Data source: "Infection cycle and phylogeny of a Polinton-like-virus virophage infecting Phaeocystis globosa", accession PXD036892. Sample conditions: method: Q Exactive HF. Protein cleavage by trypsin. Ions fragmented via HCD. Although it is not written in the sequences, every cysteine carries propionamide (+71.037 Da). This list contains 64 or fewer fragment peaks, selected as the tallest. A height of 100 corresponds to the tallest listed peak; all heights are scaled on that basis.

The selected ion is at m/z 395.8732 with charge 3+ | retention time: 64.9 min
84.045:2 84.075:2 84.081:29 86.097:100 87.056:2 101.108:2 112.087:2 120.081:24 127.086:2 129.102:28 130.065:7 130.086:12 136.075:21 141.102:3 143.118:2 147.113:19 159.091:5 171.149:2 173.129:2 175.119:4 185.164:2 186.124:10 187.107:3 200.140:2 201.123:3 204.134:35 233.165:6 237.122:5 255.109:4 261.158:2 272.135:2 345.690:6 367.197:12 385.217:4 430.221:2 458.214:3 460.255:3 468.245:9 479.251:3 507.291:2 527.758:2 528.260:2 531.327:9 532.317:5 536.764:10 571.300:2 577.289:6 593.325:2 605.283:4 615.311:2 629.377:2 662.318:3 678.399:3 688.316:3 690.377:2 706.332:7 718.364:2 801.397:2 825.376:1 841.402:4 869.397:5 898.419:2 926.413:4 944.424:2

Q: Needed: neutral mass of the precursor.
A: Mass (neutral) 1184.598 Da, computed as (m/z − 1.00728) × 3.

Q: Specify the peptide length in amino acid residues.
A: Residues: 9.

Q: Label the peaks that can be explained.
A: y1 +K at 147.113 | y2 +G at 204.134 | y3 +Y at 367.197 | y4 +T at 468.245 | y5 +F at 615.311 | y6 +W at 801.397 | y7++ +R at 479.251 | y8++ +D at 536.764 | b3 +IDR at 385.217 | b4 +W at 571.300 | b5 +F at 718.364 | y1-H2O at 129.102 | y1-NH3 at 130.086 | y2-H2O at 186.124 | y2-NH3 at 187.107 | y8-H2O++ at 527.758 | a2 at 201.123 | a5 at 690.377 | int(DR) at 272.135 | int(DRW) at 458.214 | int(DRWF) at 605.283 | immonium K-NH3 at 84.081 | immonium L/I at 86.097 | immonium K at 101.108 | immonium R-NH3 at 112.087 | immonium F at 120.081 | immonium Y at 136.075 | immonium W at 159.091 | y8-H2O++ iso1 at 528.260

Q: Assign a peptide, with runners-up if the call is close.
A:
1) IDRWFTYGK (prob. 99%)

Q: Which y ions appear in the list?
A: y1, y2, y3, y4, y5, y6, y7 and y8.